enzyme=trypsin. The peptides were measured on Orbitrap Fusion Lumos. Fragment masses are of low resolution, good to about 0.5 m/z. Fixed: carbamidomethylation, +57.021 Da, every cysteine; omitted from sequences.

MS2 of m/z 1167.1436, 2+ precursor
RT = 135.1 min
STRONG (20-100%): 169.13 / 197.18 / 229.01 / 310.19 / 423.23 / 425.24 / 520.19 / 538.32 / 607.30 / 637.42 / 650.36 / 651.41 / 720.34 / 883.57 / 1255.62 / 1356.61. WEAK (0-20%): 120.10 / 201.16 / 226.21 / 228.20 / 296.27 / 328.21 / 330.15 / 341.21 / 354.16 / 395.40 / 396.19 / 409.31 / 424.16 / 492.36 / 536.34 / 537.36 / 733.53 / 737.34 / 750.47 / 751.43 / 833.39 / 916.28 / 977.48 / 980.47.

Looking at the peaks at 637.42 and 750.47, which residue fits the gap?
Difference 113.05, in line with leucine or isoleucine (L/I) (residue mass 113.08).

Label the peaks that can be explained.
423.23 [y_3], 536.34 [y_4], 607.30 [y_5], 883.57 [y_7], 1255.62 [y_10], 1356.61 [y_11], 229.01 [b_2], 328.21 [b_3], 425.24 [b_4], 637.42 [b_6], 750.47 [b_7], 977.48 [b_9], 310.19 [b_3-H2O], 201.16 [a_2], 120.10 [imm F], 424.16 [y_3 iso1]

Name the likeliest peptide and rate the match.
VEVPVLLNLTPQFFEALFEK (firm)

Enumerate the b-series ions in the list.
b2, b3, b4, b6, b7 and b9.

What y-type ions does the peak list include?
y3, y4, y5, y7, y10 and y11.